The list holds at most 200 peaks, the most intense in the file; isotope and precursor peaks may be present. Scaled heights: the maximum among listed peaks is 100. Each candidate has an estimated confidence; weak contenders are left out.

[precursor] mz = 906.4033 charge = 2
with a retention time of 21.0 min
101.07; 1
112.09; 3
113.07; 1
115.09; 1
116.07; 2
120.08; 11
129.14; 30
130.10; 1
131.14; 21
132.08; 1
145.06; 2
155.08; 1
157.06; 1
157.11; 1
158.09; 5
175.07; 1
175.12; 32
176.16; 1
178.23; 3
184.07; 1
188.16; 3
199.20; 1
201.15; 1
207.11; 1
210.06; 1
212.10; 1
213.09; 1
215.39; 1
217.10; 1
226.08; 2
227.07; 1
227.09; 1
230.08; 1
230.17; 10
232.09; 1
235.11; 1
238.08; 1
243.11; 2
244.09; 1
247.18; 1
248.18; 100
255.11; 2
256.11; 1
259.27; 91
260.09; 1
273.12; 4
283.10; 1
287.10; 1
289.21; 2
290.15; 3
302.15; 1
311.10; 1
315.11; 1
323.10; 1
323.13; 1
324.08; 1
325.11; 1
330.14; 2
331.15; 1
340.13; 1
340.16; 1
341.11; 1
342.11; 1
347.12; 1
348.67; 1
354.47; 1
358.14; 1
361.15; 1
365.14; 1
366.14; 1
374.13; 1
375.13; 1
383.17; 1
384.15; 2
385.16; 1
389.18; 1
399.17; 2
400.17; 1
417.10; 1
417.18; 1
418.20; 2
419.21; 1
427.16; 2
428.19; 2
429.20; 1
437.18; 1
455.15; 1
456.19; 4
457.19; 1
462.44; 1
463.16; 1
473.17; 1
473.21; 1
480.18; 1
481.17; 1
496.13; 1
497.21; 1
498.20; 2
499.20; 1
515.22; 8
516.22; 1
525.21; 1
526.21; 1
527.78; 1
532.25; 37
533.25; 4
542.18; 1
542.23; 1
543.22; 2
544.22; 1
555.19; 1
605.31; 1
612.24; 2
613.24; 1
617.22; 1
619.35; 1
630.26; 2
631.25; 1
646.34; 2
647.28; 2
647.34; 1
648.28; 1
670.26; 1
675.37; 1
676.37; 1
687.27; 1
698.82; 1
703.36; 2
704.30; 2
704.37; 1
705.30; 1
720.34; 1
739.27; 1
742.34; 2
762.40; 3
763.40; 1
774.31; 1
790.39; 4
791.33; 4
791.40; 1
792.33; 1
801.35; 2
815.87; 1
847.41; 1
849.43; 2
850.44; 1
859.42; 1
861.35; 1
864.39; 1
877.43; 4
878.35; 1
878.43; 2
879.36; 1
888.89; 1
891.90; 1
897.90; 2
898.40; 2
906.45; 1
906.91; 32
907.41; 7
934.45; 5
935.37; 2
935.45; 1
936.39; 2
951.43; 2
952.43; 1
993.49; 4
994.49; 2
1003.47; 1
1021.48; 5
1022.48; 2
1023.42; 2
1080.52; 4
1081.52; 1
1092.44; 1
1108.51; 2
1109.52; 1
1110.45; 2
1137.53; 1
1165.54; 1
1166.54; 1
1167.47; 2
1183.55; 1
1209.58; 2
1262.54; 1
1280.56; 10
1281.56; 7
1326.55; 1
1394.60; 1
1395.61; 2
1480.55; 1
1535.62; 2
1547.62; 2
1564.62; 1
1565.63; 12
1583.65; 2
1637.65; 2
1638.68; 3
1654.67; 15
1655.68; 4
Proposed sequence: [TMT6plex]-Q[Ammonia-loss]AFSGSSGSSGDNQDR
Probability: 70%
Next best: something unlisted (30%)
Observed mass: 1810.792 Da
Matched peaks: 101.07: imm. Q; 112.09: imm. R-NH3; 120.08: imm. F; 129.14: tag reporter; 131.14: tag reporter; 157.11: y(1)-H2O; 158.09: y(1)-NH3; 175.12: y(1); 230.17: intact tag; 232.09: internal SGS; 260.09: internal SGD; 273.12: y(2)-NH3; 287.10: internal GDN; 290.15: y(2); 347.12: internal SSGD; 358.14: internal DNQ; 374.13: internal SGDN; 375.13: internal SGDN iso1; 418.20: y(3); 419.21: y(3) iso1; 473.17: internal DNQD; 515.22: y(4)-NH3; 516.22: y(4)-NH3 iso1; 532.25: y(4); 533.25: y(4) iso1; 646.34: b(4); 647.28: y(5); 647.34: b(4) iso1; 648.28: y(5) iso1; 675.37: a(5); 676.37: a(5) iso1; 687.27: y(6)-NH3; 703.36: b(5); 704.30: y(6); 704.37: b(5) iso1; 705.30: y(6) iso1; 762.40: a(6); 763.40: a(6) iso1; 774.31: y(7)-NH3; 790.39: b(6); 791.33: y(7); 791.40: b(6) iso1; 792.33: y(7) iso1; 849.43: a(7); 850.44: a(7) iso1; 859.42: b(7)-H2O; 877.43: b(7); 878.43: b(7) iso1; 906.45: a(8); 934.45: b(8); 935.45: b(8) iso1; 993.49: a(9); 994.49: a(9) iso1; 1003.47: b(9)-H2O; 1021.48: b(9); 1022.48: b(9) iso1; 1080.52: a(10); 1081.52: a(10) iso1; 1108.51: b(10); 1109.52: b(10) iso1; 1137.53: a(11); 1165.54: b(11); 1166.54: b(11) iso1; 1280.56: b(12); 1281.56: b(12) iso1; 1394.60: b(13)

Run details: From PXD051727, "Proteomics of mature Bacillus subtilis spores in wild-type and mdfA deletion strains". The origin of the sample is Bacillus subtilis PY79. Sample conditions: strain: PY79; material: mature spores; extract: high pH reversed-phase peptide fraction; fraction: 2. Cleaved with trypsin. The mass spectrometer was Orbitrap Fusion.